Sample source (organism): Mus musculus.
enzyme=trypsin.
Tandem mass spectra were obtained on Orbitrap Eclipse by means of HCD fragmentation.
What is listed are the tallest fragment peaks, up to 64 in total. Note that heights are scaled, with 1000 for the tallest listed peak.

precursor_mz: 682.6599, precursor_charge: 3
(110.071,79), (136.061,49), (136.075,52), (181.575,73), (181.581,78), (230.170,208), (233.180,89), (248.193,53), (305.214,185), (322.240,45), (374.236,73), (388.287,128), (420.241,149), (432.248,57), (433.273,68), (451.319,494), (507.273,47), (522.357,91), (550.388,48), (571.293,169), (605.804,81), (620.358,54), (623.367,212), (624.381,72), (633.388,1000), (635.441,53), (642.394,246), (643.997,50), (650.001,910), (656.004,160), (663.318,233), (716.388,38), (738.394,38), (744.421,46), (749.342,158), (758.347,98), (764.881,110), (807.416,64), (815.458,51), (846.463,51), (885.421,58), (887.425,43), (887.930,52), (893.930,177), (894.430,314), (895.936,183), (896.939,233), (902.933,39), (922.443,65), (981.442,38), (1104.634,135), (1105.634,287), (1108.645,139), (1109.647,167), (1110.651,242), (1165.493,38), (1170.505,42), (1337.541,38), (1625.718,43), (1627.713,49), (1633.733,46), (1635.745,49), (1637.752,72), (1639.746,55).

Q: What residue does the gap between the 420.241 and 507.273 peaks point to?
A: The step is 87.032; serine (S) has residue mass 87.032 and matches it.

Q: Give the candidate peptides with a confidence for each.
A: (+304.21)-DSLSRYDS(+79.97)DGDK(+304.21)
Confidence: 99%
Also possible: n/a

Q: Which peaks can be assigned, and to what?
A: 136.075 is imm Y; 305.214 is intact tag; 420.241 is b1; 432.248 is b5(2+); 451.319 is y1; 507.273 is b2; 571.293 is b7(2+); 605.804 is b8-98(2+); 620.358 is b3; 623.367 is y3; 650.001 is p-98(3+); 663.318 is b9-98(2+); 738.394 is y4; 749.342 is b11-98(2+); 764.881 is y11-98(2+); 807.416 is y5-98; 846.463 is b5-17; 922.443 is y6-98